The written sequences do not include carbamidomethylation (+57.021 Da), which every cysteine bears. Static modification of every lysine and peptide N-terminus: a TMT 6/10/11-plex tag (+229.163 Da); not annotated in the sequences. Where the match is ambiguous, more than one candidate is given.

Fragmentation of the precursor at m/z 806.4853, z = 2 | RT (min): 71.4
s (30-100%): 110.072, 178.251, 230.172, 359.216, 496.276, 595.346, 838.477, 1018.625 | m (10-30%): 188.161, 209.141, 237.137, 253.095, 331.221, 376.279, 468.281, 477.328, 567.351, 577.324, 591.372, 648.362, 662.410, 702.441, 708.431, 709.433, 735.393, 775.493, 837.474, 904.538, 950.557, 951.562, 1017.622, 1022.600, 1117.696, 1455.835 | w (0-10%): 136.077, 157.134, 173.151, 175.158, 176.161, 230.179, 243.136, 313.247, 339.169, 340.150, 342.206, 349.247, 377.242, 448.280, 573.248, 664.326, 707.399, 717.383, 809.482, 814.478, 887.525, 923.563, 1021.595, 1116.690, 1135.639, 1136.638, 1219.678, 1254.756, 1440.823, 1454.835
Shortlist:
1) EHVIELANTK [confident, 99%]
Explained intensity: 62% | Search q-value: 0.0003
Identified fragments:
110.07,immonium H
209.14,HV-CO internal
230.17,cleaved tag
237.14,HV internal
243.14,IE internal
331.22,a1
342.21,VIE internal
359.22,b1
376.28,y1
468.28,a2
477.33,y2
496.28,b2
567.35,a3
591.37,y3
595.35,b3
662.41,y4
708.43,b4
775.49,y5
809.48,a5
837.47,b5
904.54,y6
950.56,b6
1017.62,y7
1021.60,b7
1116.69,y8
1135.64,b8

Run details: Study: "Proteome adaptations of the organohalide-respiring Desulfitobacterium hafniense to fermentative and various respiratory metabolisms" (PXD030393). The sample is from Desulfitobacterium hafniense DCB-2. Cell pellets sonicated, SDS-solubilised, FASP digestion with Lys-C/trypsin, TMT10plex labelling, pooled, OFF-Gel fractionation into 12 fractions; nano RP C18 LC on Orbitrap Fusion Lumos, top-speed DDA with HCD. Sample conditions: strain: DCB-2; material: cells; extract: OFF-Gel peptide fraction; fraction: 05. The proteins had been digested by trypsin. These are HCD spectra acquired on Orbitrap Fusion Lumos.